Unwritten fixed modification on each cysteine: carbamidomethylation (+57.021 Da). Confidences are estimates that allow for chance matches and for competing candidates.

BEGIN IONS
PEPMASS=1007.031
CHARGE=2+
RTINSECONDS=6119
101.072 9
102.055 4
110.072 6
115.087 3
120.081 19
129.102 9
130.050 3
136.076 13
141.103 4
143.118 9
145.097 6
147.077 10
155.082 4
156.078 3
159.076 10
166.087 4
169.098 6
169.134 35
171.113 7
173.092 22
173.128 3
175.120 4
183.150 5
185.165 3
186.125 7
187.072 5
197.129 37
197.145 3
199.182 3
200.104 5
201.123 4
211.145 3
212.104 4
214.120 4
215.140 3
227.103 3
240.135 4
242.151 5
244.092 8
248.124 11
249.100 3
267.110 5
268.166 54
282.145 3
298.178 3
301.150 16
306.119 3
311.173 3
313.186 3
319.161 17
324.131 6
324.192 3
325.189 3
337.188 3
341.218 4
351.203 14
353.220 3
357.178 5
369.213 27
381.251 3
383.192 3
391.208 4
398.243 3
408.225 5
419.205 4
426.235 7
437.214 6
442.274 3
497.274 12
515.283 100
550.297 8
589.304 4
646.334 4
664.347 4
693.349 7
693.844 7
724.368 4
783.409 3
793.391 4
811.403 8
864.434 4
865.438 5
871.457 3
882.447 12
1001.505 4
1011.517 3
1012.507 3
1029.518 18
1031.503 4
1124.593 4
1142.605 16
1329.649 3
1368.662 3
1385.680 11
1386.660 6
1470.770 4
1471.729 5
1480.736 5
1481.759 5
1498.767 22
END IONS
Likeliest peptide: EHGLLGGFAFIGEGIPVATGA (0.99)
Mods: none
Chemical formula: C93H141N23O27
Explained intensity: 74%
Backbone bonds with an ion: 14 of 20
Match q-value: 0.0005
Precursor neutral mass: 2012.047 Da
Cleavage: one end was not made by the enzyme
Order not shown by the fragments: E1-H2, G12-G14, P16-V17, G20-A21
Annotation: [(102.055, "a1"), (110.072, "imm(H)"), (120.081, "imm(F)"), (143.118, "int(GL-CO)"), (145.097, "int(AT-CO)"), (147.077, "y2"), (155.082, "int(AT-H2O)"), (159.076, "int(TG)"), (169.134, "int(PV-CO)"), (171.113, "int(GL)"), (173.092, "int(AT)"), (183.150, "int(IP-CO)"), (187.072, "int(GE)"), (197.129, "int(PV)"), (211.145, "int(IP)"), (244.092, "int(GEG)"), (248.124, "y3"), (249.100, "b2-H2O"), (267.110, "b2"), (268.166, "int(GIP)"), (301.150, "y4-H2O"), (306.119, "b3-H2O"), (319.161, "y4"), (324.131, "b3"), (341.218, "int(GLLG)"), (357.178, "int(IGEG)"), (369.213, "int(PVAT)"), (381.251, "int(IPVA)"), (419.205, "b4-H2O"), (426.235, "int(PVATG)"), (437.214, "b4"), (497.274, "y6-H2O"), (515.283, "y6"), (550.297, "b5"), (589.304, "b6-H2O"), (646.334, "b7-H2O"), (664.347, "b7"), (693.349, "b14(2+)"), (693.844, "b14(2+) isotope"), (793.391, "b8-H2O"), (811.403, "b8"), (864.434, "b9-H2O"), (871.457, "y10"), (882.447, "b9"), (1011.517, "b10-H2O"), (1029.518, "b10"), (1124.593, "b11-H2O"), (1142.605, "b11"), (1385.680, "b14"), (1470.770, "a15"), (1498.767, "b15")]

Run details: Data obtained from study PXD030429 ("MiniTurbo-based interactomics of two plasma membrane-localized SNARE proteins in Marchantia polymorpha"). Derived from Marchantia polymorpha. The sample was digested using trypsin. Run on Q Exactive, fragmented with HCD.